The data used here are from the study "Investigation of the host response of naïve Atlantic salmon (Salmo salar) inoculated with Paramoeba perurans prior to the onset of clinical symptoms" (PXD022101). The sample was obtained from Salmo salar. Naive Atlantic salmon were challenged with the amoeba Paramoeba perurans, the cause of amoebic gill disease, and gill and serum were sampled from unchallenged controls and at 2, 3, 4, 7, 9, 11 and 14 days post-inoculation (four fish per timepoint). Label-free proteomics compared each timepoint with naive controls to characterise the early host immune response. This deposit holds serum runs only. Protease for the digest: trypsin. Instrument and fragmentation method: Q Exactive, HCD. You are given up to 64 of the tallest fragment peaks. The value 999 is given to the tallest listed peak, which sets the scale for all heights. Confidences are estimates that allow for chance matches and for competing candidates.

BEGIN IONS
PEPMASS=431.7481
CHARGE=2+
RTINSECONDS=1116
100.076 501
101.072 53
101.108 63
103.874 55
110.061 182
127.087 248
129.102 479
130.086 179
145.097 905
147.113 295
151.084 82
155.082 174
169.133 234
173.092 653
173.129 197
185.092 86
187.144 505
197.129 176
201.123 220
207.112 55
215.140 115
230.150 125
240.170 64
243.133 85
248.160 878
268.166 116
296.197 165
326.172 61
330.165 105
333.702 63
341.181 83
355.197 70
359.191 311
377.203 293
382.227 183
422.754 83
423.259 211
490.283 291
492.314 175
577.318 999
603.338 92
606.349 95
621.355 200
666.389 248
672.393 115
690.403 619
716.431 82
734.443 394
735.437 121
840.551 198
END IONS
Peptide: ATLSIETK
Assignment confidence: confident, 99%
Monoisotopic mass: 861.4807 Da; Bonds covered: 6 of 7
Fragment ions: K immonium = 101.108; y1-H2O = 129.102; y1-NH3 = 130.086; a2 = 145.097; y1 = 147.113; b2-H2O = 155.082; b2 = 173.092; int(LS-CO) = 173.129; int(TL-CO) = 187.144; int(TL-H2O) = 197.129; int(LS) = 201.123; int(TL) = 215.140; y2-H2O = 230.150; int(IE) = 243.133; y2 = 248.160; b3-H2O = 268.166; int(SIE) = 330.165; b4-H2O = 355.197; y3-H2O = 359.191; y3 = 377.203; y4 = 490.283; y5 = 577.318; y6-H2O = 672.393; y6 = 690.403